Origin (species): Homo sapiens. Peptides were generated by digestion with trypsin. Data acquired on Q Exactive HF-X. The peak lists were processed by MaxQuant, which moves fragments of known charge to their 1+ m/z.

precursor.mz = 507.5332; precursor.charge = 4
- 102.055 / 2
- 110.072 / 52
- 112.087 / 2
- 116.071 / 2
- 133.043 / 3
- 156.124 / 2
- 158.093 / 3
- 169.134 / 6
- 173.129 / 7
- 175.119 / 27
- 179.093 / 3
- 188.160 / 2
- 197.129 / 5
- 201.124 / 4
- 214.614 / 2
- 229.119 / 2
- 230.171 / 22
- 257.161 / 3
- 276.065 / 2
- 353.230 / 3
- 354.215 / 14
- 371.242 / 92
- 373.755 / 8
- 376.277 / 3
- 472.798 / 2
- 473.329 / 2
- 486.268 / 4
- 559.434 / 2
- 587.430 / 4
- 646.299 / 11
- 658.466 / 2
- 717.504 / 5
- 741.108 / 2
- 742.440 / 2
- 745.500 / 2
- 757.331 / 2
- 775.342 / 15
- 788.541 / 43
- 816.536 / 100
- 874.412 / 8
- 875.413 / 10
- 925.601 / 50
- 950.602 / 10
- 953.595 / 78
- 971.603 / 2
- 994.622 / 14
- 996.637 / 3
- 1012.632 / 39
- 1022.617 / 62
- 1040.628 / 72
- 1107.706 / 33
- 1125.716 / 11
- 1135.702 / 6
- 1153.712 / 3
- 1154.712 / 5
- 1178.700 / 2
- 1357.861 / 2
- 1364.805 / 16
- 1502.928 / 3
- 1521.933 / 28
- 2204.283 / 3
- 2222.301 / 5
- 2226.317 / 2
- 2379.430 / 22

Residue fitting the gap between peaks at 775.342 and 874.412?
Subtraction gives 99.070, which matches the residue mass of valine (V) (99.068).

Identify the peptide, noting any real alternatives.
[+229.1629]-K[+229.1629]ASAHSIVEC[+57.0215]DPVR, probability 99%

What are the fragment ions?
| m/z | ion |
|---|---|
| 102.055 | imm E |
| 110.072 | imm H |
| 112.087 | imm R-NH3 |
| 133.043 | imm C(cam) |
| 158.093 | y1-NH3 |
| 169.134 | int. PV-CO |
| 173.129 | int. SI-CO |
| 175.119 | y1 |
| 197.129 | int. PV |
| 201.124 | int. SI |
| 229.119 | int. VE |
| 230.171 | cleaved tag |
| 257.161 | y2-NH3 |
| 276.065 | int. C[+57.0215]D |
| 353.230 | y3-H2O |
| 354.215 | y3-NH3 |
| 371.242 | y3 |
| 486.268 | y4 |
| 559.434 | a1 |
| 587.430 | b1 |
| 646.299 | y5 |
| 658.466 | b2 |
| 717.504 | a3 |
| 745.500 | b3 |
| 757.331 | y6-H2O |
| 775.342 | y6 |
| 788.541 | a4 |
| 816.536 | b4 |
| 874.412 | y7 |
| 925.601 | a5 |
| 953.595 | b5 |
| 1012.632 | a6 |
| 1022.617 | b6-H2O |
| 1040.628 | b6 |
| 1125.716 | a7 |
| 1135.702 | b7-H2O |
| 1153.712 | b7 |
| 1364.805 | b9-NH3 |